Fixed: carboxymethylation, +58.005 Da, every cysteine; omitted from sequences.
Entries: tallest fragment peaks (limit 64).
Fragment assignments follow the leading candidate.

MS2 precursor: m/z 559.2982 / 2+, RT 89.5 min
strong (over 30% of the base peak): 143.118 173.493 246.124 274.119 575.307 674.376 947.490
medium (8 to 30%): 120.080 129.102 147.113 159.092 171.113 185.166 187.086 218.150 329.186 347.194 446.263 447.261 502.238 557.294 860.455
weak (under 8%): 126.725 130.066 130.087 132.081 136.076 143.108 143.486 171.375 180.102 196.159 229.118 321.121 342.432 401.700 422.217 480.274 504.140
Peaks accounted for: 147.113 [y1], 218.150 [y2], 347.194 [y3], 446.263 [y4], 575.307 [y5], 674.376 [y6], 860.455 [y7], 947.490 [y8], 171.113 [b2], 129.102 [y1-H2O], 130.087 [y1-NH3], 329.186 [y3-H2O], 557.294 [y5-H2O], 422.217 [y7-NH3++], 143.118 [a2], 229.118 [int. VE], 246.124 [int. SW-CO], 274.119 [int. SW], 159.092 [Imm-W]
Putative peptide: GISWVEVEAK
Match confidence: firm
Other contenders: none
Modifications: none | Theoretical neutral mass: 1116.5815 Da | Precursor mass error: +0.3 ppm | Intensity explained: 76% | Bond coverage: 8 of 9 | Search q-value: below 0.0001 | Organism: Homo sapiens

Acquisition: Source species: Homo sapiens. Sample details: material: immortalized podocytes, streptavidin pulldown. The sample was digested using trypsin. The measurements were made on Orbitrap Fusion.